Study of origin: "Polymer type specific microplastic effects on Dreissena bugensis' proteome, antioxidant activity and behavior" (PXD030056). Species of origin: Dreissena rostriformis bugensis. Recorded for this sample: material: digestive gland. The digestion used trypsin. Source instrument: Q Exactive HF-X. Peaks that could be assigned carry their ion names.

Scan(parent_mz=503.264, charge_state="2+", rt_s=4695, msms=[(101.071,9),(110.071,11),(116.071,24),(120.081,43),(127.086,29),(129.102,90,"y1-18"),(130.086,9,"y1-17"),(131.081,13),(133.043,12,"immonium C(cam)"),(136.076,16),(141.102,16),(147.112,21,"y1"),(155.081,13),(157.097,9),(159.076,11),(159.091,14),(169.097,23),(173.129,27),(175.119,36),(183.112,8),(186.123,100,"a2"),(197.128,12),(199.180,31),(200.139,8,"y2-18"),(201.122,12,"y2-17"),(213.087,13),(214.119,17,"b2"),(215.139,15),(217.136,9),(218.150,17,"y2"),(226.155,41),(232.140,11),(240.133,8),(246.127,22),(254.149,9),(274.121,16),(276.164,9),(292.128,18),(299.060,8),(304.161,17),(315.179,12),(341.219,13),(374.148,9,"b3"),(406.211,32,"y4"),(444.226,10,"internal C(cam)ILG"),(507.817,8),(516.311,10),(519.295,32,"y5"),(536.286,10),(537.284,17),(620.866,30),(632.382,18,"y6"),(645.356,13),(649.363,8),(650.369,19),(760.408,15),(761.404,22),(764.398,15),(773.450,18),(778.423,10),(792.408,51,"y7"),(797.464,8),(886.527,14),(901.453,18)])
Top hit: NVC(cam)ILGMAK
Conf.: very high, 99%
Calculated mass: 1004.5147 Da
Explained intensity: 35%
Backbone bonds with an ion: 6 of 8
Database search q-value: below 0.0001
Precursor neutral mass: 1004.513 Da
Residues whose order the peaks leave open: N1-V2, G6-M7